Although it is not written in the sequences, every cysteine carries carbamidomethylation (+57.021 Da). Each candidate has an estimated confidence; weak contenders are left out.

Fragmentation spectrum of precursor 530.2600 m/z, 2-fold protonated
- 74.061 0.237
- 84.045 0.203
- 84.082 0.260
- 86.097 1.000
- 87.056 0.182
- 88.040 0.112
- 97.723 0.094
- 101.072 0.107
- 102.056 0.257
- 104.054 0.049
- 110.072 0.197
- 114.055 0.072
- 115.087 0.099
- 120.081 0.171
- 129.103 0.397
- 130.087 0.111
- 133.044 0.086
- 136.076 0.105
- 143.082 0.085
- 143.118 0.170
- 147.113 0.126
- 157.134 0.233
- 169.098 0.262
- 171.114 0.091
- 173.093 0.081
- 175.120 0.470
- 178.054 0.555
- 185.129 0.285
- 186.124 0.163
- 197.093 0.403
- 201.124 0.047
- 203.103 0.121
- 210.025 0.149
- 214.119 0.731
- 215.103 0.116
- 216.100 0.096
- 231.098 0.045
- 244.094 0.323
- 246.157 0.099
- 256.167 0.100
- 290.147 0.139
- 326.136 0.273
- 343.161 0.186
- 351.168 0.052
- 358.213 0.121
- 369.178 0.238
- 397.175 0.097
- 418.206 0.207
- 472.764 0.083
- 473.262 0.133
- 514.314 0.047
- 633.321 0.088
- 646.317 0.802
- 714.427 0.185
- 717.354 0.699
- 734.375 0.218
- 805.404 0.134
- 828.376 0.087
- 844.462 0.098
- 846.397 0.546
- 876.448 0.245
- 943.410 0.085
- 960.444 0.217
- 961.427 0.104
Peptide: VNEADLQDR
ID confidence: 99%
Lower-ranked matches: none
Molecular formula: C42H70N14O18
Calculated mass: 1058.4993 Da
Precursor error: +5.8 ppm
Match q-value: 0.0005
Organism: Nematostella vectensis
Stretches of unproven order: D5-L6
Identified fragments: 175.12 = y1, 290.15 = y2, 418.21 = y3, 646.32 = y5, 717.35 = y6, 846.40 = y7, 960.44 = y8, 214.12 = b2, 343.16 = b3, 943.41 = y8-17, 197.09 = b2-17, 326.14 = b3-17, 397.18 = b4-17, 186.12 = a2, 216.10 = internal NE-28, 244.09 = internal NE, 84.05 = E-18 immonium, 86.10 = L/I immonium, 87.06 = N immonium, 88.04 = D immonium, 101.07 = Q immonium, 102.06 = E immonium

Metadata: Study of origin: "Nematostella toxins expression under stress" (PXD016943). The origin of the sample is Nematostella vectensis. The study asks how abiotic stress affects venom (toxin) production in the sea anemone Nematostella vectensis from populations along a latitudinal cline. For proteomics, female polyps from a Massachusetts and a North Carolina population were exposed to a combined stress (heat, salinity, UV) or kept at control conditions, and their proteomes were compared by label-free quantification, with control and stress samples run in pairs and technical triplicates. Sample conditions: material: whole polyps (3 females pooled); strain: North Carolina population; treatment: control (20 °C, normal conditions). The peptides come from proteins digested with trypsin. Recorded with HCD fragmentation (instrument: Q Exactive).